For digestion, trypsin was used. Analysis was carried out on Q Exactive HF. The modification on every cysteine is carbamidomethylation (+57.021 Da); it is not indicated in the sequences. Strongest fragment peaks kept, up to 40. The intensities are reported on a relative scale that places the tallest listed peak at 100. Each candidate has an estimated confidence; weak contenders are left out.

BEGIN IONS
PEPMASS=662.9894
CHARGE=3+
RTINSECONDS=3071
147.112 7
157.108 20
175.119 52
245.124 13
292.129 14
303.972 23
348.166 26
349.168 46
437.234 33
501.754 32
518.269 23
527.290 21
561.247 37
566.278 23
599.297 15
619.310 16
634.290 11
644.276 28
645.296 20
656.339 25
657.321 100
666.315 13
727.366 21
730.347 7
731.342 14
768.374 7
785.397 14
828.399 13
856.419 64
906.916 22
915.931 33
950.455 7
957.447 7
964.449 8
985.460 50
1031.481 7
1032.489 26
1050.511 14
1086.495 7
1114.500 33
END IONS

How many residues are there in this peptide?
Residues: 17.

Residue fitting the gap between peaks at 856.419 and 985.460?
A gap of 129.041 fits glutamate (E), residue mass 129.043.

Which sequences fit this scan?
RQLEEAEEEAQRANASR [0.99]

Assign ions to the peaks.
157.11 = y1-18, 175.12 = y1, 245.12 = y2-17, 437.23 = y8^2, 501.75 = y9^2, 518.27 = y5, 527.29 = b4, 566.28 = y10^2, 656.34 = b5, 657.32 = p-17^3, 666.32 = y12^2, 727.37 = b6, 785.40 = y7-17, 856.42 = b7, 906.92 = b16^2, 915.93 = y16^2, 985.46 = b8, 1114.50 = b9

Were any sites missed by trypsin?
2, C-terminal to R1 and R12.

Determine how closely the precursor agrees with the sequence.
The computed m/z is 662.9911; the error is therefore -2.6 ppm.

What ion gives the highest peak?
The signal at m/z 657.321 corresponds to p-17^3, namely the whole peptide after loss of ammonia.

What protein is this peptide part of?
Myosin-9 (MYH9, P35579), residues 1877 to 1893.